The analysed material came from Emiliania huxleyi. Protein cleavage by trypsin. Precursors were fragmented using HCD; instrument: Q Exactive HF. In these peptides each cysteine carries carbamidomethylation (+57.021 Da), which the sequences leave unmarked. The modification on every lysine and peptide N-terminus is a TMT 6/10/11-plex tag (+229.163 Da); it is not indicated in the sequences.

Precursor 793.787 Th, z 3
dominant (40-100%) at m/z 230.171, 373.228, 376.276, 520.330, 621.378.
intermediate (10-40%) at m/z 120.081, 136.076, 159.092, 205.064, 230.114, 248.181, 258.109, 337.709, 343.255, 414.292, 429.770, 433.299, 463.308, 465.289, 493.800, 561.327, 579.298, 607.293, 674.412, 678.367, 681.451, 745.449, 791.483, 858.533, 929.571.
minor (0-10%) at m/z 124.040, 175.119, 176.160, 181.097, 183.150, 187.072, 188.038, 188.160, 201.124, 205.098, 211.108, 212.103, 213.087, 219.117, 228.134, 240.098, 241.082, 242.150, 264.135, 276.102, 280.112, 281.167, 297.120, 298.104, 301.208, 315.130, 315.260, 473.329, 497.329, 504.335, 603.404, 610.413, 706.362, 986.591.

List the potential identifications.
LAM[Oxidation]IAIAGM[Oxidation]VVQEGITGSK
Estimated probability: 0.99
Close rivals: none in contention

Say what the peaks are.
intact tag (230.171) | internal-IAG (242.150) | internal-AGM[Oxidation] (276.102) | internal-QEG-H2O (297.120) | internal-QEG (315.130) | a1+ (315.260) | b1+ (343.255) | y1+ (376.276) | b2+ (414.292) | y2+ (463.308) | b3-CH4SO+ (497.329) | y3+ (520.330) | b3+ (561.327) | b4-CH4SO+ (610.413) | y4+ (621.378) | b4+ (674.412) | b5-CH4SO+ (681.451) | b5+ (745.449) | y6+ (791.483) | b6+ (858.533) | b7+ (929.571) | b8+ (986.591)